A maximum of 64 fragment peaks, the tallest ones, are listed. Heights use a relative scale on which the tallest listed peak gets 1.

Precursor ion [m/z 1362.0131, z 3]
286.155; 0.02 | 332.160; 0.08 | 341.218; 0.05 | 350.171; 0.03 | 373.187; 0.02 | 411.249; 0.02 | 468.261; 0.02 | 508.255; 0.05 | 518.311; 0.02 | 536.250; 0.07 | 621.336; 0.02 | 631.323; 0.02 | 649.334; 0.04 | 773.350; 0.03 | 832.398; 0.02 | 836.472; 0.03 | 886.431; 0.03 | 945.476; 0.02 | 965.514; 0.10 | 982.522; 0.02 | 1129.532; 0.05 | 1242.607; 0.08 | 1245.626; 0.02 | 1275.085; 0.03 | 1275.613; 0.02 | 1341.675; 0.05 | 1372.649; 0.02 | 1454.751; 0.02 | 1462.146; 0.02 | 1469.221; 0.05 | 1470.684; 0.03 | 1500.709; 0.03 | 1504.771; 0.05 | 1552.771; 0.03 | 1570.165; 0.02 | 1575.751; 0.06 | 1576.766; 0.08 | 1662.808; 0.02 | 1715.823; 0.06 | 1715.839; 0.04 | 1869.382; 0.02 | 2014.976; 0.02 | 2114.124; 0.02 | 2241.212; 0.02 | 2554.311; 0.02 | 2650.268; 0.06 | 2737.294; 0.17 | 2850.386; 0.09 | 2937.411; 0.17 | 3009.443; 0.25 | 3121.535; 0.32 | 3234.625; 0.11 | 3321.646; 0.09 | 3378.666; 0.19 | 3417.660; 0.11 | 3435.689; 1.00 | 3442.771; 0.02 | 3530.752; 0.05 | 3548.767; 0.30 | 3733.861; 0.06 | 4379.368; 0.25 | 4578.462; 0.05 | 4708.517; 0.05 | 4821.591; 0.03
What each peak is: int(VW) 286.155, b(3)-H2O 332.160, b(3) 350.171, int(SVW) 373.187, y(3) 411.249, a(4) 508.255, int(PAIVH) 518.311, b(4) 536.250, a(5) 621.336, b(5)-H2O 631.323, b(5) 649.334, b(8)-H2O 832.398, y(8) 836.472, b(9)-H2O 945.476, y(9) 965.514, y(33)+++ 1245.626, y(12) 1372.649, y(25)++ 1469.221, y(13) 1500.709, y(27)-NH3++ 1552.771, y(15) 1715.839, y(17) 2014.976, y(22) 2650.268, y(23) 2737.294, y(24) 2850.386, y(25) 2937.411, y(27) 3121.535, y(28) 3234.625, y(29) 3321.646, y(30) 3378.666, y(31)-H2O 3417.660, y(31) 3435.689, y(32)-H2O 3530.752, y(32) 3548.767
Peptide: YSVWIGGSILASLSTFQQMWISKQEYDESGPAIVHR (very strong, 99%)
Mods: none; Monoisotopic mass: 4083.0200 Da; Explained intensity: 69%; Protein match: Actin (NEMVEDRAFT_v1g210933, A7SEA7); Organism: Nematostella vectensis; Neutral mass: 4083.017 Da; Residues the ladder does not order: Y1-V3, L10-A11, T15-M19, W20-I21, S22-K23, E25-D27, S29-I33, V34-R36

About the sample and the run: Biological source: Nematostella vectensis. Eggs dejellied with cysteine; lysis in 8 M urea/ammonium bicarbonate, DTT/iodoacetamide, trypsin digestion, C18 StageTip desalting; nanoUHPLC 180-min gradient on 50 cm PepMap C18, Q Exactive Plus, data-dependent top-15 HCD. The digesting enzyme was trypsin. The software merged each recognised isotope cluster into one peak at charge 1.